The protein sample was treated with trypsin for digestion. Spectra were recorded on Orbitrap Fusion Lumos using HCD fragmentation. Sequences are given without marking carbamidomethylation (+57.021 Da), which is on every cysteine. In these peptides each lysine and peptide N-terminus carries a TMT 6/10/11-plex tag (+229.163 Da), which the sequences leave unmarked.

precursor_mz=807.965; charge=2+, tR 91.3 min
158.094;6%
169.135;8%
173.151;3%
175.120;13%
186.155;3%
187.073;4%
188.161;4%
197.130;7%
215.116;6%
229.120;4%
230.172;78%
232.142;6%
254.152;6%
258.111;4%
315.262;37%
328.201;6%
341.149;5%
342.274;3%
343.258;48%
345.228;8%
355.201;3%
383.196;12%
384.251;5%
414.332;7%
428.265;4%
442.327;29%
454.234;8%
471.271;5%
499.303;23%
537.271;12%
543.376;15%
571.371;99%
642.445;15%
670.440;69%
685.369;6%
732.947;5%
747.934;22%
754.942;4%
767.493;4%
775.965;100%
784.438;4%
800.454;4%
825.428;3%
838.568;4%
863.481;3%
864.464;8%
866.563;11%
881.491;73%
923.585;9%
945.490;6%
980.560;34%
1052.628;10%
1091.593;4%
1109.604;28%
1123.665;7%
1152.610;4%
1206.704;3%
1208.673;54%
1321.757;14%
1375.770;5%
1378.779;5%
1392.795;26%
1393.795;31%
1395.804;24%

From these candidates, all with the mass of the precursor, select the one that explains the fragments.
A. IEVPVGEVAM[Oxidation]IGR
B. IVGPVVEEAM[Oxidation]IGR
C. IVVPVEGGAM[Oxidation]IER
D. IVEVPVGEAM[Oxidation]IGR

IVEVPVGEAM[Oxidation]IGR, option D.

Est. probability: 0.99
Labelled peaks:
  158.094 y1-NH3
  175.120 y1
  215.116 y2-NH3
  230.172 tag ion
  232.142 y2
  254.152 internal PVG
  258.111 internal GEA
  315.262 a1
  328.201 y3-NH3
  343.258 b1
  345.228 y3
  383.196 internal PVGE
  414.332 a2
  428.265 y4-CH4SO
  442.327 b2
  454.234 internal PVGEA
  499.303 y5-CH4SO
  543.376 a3
  571.371 b3
  642.445 a4
  670.440 b4
  685.369 y7-CH4SO
  767.493 b5
  775.965 parent-CH4SO++
  784.438 y8-CH4SO
  838.568 a6
  866.563 b6
  881.491 y9-CH4SO
  923.585 b7
  945.490 y9
  980.560 y10-CH4SO
  1052.628 b8
  1109.604 y11-CH4SO
  1123.665 b9
  1206.704 b10-CH4SO
  1208.673 y12-CH4SO